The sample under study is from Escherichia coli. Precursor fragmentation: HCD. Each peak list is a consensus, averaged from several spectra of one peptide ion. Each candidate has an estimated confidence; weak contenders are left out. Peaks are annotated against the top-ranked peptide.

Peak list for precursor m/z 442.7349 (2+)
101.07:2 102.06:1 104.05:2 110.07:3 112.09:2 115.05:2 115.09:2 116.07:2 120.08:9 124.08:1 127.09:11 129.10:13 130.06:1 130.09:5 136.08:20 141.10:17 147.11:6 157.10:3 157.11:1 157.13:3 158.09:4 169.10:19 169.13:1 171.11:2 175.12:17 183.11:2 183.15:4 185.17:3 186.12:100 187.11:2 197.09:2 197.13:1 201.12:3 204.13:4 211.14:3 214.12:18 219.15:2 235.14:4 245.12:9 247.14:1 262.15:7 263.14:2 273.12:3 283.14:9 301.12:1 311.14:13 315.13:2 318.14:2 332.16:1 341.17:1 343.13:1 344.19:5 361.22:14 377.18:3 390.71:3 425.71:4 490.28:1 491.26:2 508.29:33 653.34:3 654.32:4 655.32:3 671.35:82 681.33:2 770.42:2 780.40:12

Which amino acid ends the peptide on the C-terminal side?
Arginine (R).

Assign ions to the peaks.
175.12 (y1+), 262.15 (y2+), 361.22 (y3+), 508.29 (y4+), 671.35 (y5+), 770.42 (y6+), 214.12 (b2+), 377.18 (b3+), 157.11 (y1-H2O+), 158.09 (y1-NH3+), 245.12 (y2-NH3+), 344.19 (y3-NH3+), 490.28 (y4-H2O+), 491.26 (y4-NH3+), 653.34 (y5-H2O+), 654.32 (y5-NH3+), 197.09 (b2-NH3+), 186.12 (a2+), 169.10 (internal VS-H2O), 187.11 (internal VS), 219.15 (internal FV-CO), 235.14 (internal VY-CO), 247.14 (internal FV), 263.14 (internal VY), 283.14 (internal YF-CO), 311.14 (internal YF), 112.09 (imm(R-NH3)), 120.08 (imm(F)), 136.08 (imm(Y)), 655.32 (y5-NH3+ iso1)

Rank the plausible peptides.
NVYFVSR - 99%

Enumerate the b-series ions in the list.
b2 and b3.

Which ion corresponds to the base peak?
At m/z 186.12 the ion is a2+, which denotes the first 2 residues (NV), charge 1+, minus CO.